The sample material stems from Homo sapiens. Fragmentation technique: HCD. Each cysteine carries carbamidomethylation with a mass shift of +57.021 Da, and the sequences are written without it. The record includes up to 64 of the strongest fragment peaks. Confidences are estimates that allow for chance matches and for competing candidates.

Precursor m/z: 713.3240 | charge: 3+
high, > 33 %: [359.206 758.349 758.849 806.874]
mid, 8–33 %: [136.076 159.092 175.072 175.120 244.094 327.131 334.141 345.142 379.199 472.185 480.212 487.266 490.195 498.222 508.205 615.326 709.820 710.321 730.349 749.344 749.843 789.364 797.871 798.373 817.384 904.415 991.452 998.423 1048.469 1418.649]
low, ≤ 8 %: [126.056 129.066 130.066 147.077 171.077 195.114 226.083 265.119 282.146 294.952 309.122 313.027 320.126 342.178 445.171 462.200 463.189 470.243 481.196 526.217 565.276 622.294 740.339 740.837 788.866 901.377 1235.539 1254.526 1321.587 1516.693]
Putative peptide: SSSTYPPPSWGSSSDQQPSR (confidence 99%)
Calculated monoisotopic mass: 2136.9348 Da
Mass error: +7.2 ppm
Protein: Serine/threonine-protein kinase PAK 5 (PAK5, Q9P286)
Residues: 407-426
Measured neutral mass: 2136.950 Da
Annotation: 136.076: immonium Y; 147.077: a2; 159.092: immonium W; 175.072: b2; 175.120: y1; 195.114: int PP; 244.094: b3-H2O; 265.119: int TY; 282.146: int PPS; 342.178: y3-NH3; 345.142: b4-H2O; 359.206: y3; 379.199: int PPPS; 470.243: y4-NH3; 487.266: y4; 498.222: a5; 508.205: b5-H2O; 526.217: b5; 565.276: int PPPSW; 615.326: y5; 709.820: y13²⁺; 710.321: y13²⁺ 13C; 730.349: y6; 749.344: y14-H2O²⁺; 749.843: y14-NH3²⁺; 758.349: y14²⁺; 758.849: y14²⁺ 13C; 797.871: y15-H2O²⁺; 798.373: y15-NH3²⁺; 806.874: y15²⁺; 817.384: b8; 904.415: b9; 991.452: y9; 1048.469: y10; 1321.587: b13; 1418.649: y13